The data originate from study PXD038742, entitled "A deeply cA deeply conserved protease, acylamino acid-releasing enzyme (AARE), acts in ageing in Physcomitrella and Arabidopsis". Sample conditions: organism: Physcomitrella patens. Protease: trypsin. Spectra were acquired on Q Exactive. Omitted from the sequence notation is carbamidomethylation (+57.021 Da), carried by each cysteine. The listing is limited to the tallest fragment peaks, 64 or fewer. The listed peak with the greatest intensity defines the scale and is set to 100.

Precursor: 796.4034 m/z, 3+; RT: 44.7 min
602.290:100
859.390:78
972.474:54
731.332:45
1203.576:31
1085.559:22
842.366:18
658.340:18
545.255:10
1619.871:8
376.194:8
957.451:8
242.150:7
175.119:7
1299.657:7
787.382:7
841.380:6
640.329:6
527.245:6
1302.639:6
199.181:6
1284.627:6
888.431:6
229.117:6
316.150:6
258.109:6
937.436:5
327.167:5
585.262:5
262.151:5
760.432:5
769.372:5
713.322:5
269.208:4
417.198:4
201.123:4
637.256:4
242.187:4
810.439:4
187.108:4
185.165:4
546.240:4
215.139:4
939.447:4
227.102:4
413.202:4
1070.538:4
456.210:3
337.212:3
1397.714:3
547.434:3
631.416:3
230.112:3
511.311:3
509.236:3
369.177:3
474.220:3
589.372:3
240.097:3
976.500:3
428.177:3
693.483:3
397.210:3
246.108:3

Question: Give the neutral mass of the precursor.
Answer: Computed: 2386.188 Da. Method: (m/z − 1.00728) × 3.

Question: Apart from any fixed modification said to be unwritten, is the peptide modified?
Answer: No, nothing to report.

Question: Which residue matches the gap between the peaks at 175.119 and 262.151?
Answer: The difference is 87.032, which corresponds to serine (S), residue mass 87.032.

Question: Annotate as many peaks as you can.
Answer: 175.119: y1 +R, 262.151: y2 +S, 376.194: y3 +N, 602.290: y5 +PE, 731.332: y6 +E, 859.390: y7 +Q, 972.474: y8 +I, 1085.559: y9 +L, 1299.657: y11 +DV, 246.108: b3 +TGS, 474.220: b5 +VE, 545.255: b6 +A, 658.340: b7 +I, 787.382: b8 +E, 888.431: b9 +T, 1203.576: b12 +SLD, 1302.639: b13 +V, 585.262: y5-NH3, 713.322: y6-H2O, 841.380: y7-H2O, 842.366: y7-NH3, 327.167: b4-H2O, 456.210: b5-H2O, 527.245: b6-H2O, 640.329: b7-H2O, 769.372: b8-H2O, 957.451: b10-H2O, 1070.538: b11-H2O, 1284.627: b13-H2O, 1397.714: b14-H2O, 187.108: int SV, 201.123: int SL, 227.102: int EP, 229.117: int VE, 230.112: int QE-CO, 240.097: int QE-H2O, 242.150: int IQ, 258.109: int QE, 316.150: int SVE, 417.198: int TSLD, 428.177: int PENS

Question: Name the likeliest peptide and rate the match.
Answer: TGSVEAIETSLDVLIQEPENSR, 99%

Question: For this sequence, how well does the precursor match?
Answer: Using the theoretical m/z of 796.4027, one obtains an error of +0.8 ppm.